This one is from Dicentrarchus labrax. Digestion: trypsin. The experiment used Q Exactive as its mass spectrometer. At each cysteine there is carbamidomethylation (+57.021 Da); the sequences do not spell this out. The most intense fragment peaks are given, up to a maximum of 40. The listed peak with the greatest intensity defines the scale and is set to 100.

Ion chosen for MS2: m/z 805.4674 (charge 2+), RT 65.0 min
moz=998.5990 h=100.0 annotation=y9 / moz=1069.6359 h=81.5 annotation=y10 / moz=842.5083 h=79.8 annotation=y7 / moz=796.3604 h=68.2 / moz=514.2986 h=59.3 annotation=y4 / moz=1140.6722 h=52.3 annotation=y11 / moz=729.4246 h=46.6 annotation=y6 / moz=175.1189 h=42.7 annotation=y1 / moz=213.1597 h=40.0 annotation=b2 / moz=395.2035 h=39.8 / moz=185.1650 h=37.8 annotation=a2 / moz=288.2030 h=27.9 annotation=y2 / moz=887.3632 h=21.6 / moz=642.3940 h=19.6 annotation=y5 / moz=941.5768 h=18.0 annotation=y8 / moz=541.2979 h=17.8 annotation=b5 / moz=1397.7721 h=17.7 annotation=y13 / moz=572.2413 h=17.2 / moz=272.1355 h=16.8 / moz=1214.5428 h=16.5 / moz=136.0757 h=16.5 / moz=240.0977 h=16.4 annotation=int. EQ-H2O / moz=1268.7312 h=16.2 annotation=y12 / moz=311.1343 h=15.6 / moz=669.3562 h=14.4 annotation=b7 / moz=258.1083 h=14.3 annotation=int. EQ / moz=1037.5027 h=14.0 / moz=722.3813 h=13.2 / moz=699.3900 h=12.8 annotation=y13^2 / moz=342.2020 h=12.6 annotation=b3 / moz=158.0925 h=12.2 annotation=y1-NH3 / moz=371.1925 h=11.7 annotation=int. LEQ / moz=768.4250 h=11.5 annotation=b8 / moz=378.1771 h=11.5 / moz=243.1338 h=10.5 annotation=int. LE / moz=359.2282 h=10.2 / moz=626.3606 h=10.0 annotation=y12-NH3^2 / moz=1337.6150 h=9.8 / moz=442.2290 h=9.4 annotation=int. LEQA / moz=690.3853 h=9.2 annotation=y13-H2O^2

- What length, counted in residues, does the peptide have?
  Length: 15 residues.

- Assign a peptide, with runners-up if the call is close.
  VLEQAAGVLSKPELR [99%]
Probable second peptide in the scan: RDNGEWEVVEGYR/2 at m/z 804.87, with b2 272.1355, y3 395.2035, b5 572.2413, y6 722.3813, b7 887.3632, y8 1037.5027, b10 1214.5428, y11 1337.6150